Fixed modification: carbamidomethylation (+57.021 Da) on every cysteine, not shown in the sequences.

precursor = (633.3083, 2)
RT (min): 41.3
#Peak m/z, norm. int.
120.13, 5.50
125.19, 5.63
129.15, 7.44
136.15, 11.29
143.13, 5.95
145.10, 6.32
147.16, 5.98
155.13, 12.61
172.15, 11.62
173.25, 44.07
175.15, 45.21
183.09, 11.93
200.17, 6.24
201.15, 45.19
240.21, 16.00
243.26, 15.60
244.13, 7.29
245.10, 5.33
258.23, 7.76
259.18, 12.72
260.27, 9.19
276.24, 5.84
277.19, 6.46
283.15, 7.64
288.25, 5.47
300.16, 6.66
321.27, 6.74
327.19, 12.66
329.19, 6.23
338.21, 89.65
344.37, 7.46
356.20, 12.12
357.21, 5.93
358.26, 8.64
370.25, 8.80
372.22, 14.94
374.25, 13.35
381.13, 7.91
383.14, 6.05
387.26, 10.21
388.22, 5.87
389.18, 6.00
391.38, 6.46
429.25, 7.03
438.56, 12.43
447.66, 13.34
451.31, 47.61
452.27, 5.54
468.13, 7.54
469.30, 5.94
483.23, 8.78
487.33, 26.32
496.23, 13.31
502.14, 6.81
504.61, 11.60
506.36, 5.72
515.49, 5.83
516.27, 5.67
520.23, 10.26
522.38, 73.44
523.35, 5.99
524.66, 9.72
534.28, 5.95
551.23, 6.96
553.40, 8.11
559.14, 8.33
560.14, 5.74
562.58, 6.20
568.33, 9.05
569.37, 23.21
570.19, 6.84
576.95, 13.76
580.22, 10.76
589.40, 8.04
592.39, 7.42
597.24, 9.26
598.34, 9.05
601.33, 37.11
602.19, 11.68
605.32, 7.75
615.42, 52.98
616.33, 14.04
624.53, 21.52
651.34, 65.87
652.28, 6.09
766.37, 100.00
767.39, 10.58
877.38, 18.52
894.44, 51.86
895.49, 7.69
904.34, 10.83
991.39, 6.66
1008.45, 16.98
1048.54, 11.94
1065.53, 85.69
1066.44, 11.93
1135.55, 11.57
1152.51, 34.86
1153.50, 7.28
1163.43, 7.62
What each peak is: y6 (766.37), y2 (338.21), y9 (1065.53), y4 (522.38), y5 (651.34), b6 (615.42), y7 (894.44), y3 (451.31), y1 (175.15), b2 (201.15), a2 (173.25), y10 (1152.51), precursor-H2O^2 (624.53), y8 (1008.45), b3-H2O (240.21), b4 (372.22), b6 13C (616.33), y10^2 (576.95), y7^2 (447.66), y9-NH3 (1048.54), b2-H2O (183.09), y9 13C (1066.44), y10-NH3 (1135.55), imm Y (136.15), y6 13C (767.39), b6-H2O (597.24), b5-NH3 (483.23), b3 (258.23), y7 13C (895.49), y10 13C (1153.50), y2-NH3 (321.27), y8-NH3 (991.39), y5 13C (652.28), y4 13C (523.35), y3 13C (452.27)
Hits:
1. LSGNQDEAIYR - moderate
2. LSGNQDEALYR - very low
Neutral mass: 1264.602 Da

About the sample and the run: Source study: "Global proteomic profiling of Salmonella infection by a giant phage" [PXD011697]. Experimental condition: organism: Salmonella enterica serovar Typhimurium; material: cells; medium: M9CA medium with glucose. Proteolysis: trypsin. Acquisition was done on Orbitrap Fusion Lumos. The fragment scans are low resolution (about ±0.5 m/z).